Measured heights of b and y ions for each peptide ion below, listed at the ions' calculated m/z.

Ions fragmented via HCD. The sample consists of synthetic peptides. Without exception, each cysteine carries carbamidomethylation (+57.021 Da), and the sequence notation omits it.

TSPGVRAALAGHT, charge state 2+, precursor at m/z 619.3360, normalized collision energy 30
189.0870 125 b2+
257.1244 250 y2+
314.1459 166 y3+
385.1830 125 y4+
525.2961 999 y11++
559.8069 541 b12++
568.8122 500 y12++
569.3042 250 y6+
740.4050 42 b8+
853.4890 125 b9+
924.5261 208 b10+
981.5476 708 b11+
1049.5851 166 y11+

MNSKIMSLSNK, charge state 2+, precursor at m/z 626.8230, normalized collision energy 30
147.1128 150 y1+
261.1557 230 y2+
348.1878 350 y3+
460.7653 50 y8++
461.2177 330 b4+
461.2718 110 y4+
504.2813 40 y9++
548.3038 480 y5+
561.3028 430 y10++
574.3018 210 b5+
679.3444 999 y6+
705.3422 110 b6+
792.4284 919 y7+
905.4583 40 b8+
992.4904 50 b9+
1121.5983 230 y10+

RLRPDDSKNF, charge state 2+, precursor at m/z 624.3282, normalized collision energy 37
166.0863 160 y1+
280.1292 190 y2+
319.6903 440 b5++
377.2037 999 b6++
426.2935 140 b3+
484.7672 539 b8++
495.2562 160 y4+
541.7887 260 b9++
638.3733 250 b5+
753.4002 120 b6+
840.4323 150 b7+

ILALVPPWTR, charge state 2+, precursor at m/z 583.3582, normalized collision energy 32
175.1190 20 y1+
227.1754 270 b2+
298.2125 420 b3+
328.6794 100 y5++
411.2966 90 b4+
510.3650 20 b5+
559.2987 40 y4+
656.3515 999 y5+
755.4199 220 y6+
868.5040 130 y7+
939.5411 340 y8+
1052.6251 20 y9+

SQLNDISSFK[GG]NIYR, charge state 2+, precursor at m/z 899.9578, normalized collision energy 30
175.1190 110 y1+
216.0979 909 b2+
329.1819 180 b3+
338.1823 200 y2+
443.2249 50 b4+
451.2664 60 y3+
558.2518 200 b5+
564.7935 20 y8++
565.3093 200 y4+
621.3355 10 y9++
671.3359 60 b6+
678.8489 20 y10++
731.3702 10 b12++
735.8704 40 y11++
758.3679 10 b7+
792.4125 90 y12++
807.4471 150 y5+
954.5156 160 y6+
1041.5476 340 y7+
1128.5796 999 y8+
1241.6637 260 y9+
1356.6907 190 y10+
1470.7335 230 y11+
1583.8176 100 y12+

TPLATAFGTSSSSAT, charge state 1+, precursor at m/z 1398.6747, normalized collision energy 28
312.1918 100 b3+
383.2289 410 b4+
484.2766 320 b5+
539.2308 70 y6+
555.3137 849 b6+
697.2999 370 y8+
702.3821 999 b7+
759.4036 589 b8+
844.3683 879 y9+
860.4512 599 b9+
915.4054 400 y10+
947.4833 250 b10+
1034.5153 210 b11+
1087.4902 210 y12+
1121.5474 220 b12+
1200.5742 80 y13+
1208.5793 180 b13+
1279.6165 629 b14+
1297.6271 160 y14+

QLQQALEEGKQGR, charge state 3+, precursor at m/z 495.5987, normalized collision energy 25
232.1404 30 y2+
242.1499 140 b2+
244.6506 10 y4++
273.1613 110 y5++
337.6826 130 y6++
360.1990 70 y3+
370.2085 90 b3+
402.2039 250 y7++
458.7460 519 y8++
488.2939 30 y4+
494.2645 999 y9++
545.3154 120 y5+
558.2938 839 y10++
569.3042 20 b5+
622.3231 649 y11++
674.3580 100 y6+
678.8651 130 y12++
803.4006 90 y7+
916.4847 30 y8+
987.5218 30 y9+

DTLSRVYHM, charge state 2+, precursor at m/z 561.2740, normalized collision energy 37
150.0583 80 y1+
217.0819 170 b2+
287.1172 470 y2+
287.1532 30 b5++
330.1660 20 b3+
396.6947 20 y6++
417.1980 20 b4+
450.1806 60 y3+
453.2367 50 y7++
486.7485 60 b8++
503.7606 80 y8++
549.2490 30 y4+
573.2991 410 b5+
672.3675 450 b6+
705.3501 50 y5+
792.3821 360 y6+
835.4308 999 b7+
905.4662 270 y7+
972.4897 70 b8+
1006.5139 10 y8+

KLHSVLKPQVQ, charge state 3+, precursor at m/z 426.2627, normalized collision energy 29
147.0764 999 y1+
233.6423 30 b4++
242.1863 60 b2+
246.1448 100 y2+
283.1765 50 b5++
339.7185 40 b6++
379.2452 110 b3+
403.7660 10 b7++
452.2924 20 b8++
466.2773 60 b4+
471.2562 190 y4+
516.3217 70 b9++
518.3009 10 y9++
565.8558 140 b10++
574.8430 30 y10++
599.3511 100 y5+
678.4297 70 b6+
712.4352 120 y6+
806.5247 20 b7+

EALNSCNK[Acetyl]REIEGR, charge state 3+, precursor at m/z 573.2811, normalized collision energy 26
175.1190 10 y1+
201.0870 110 b2+
232.1404 50 y2+
361.1830 20 y3+
380.2090 40 y6++
465.2618 70 y7++
522.2833 150 y8++
602.2986 370 y9++
603.3097 40 y5+
645.8146 799 y10++
702.8361 999 y11++
759.3781 509 y12++
794.8967 70 y13++

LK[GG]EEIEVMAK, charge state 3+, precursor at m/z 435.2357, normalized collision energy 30
147.1128 400 y1+
218.1499 829 y2+
224.6330 50 y4++
243.1396 90 b3++
307.6609 70 b4++
345.6964 20 y6++
349.1904 819 y3+
356.2292 210 b2+
448.2588 819 y4+
485.2718 230 b3+
577.3014 999 y5+
579.2972 60 b9++
614.3144 759 b4+
690.3855 190 y6+
727.3985 260 b5+
819.4280 30 y7+
856.4411 100 b6+
948.4706 40 y8+

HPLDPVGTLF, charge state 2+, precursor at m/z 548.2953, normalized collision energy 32
166.0863 979 y1+
235.1190 190 b2+
279.1703 400 y2+
358.6899 80 b7++
409.2138 80 b8++
463.2299 340 b4+
560.2827 380 b5+
659.3511 240 b6+
716.3726 340 b7+
817.4203 999 b8+
930.5043 290 b9+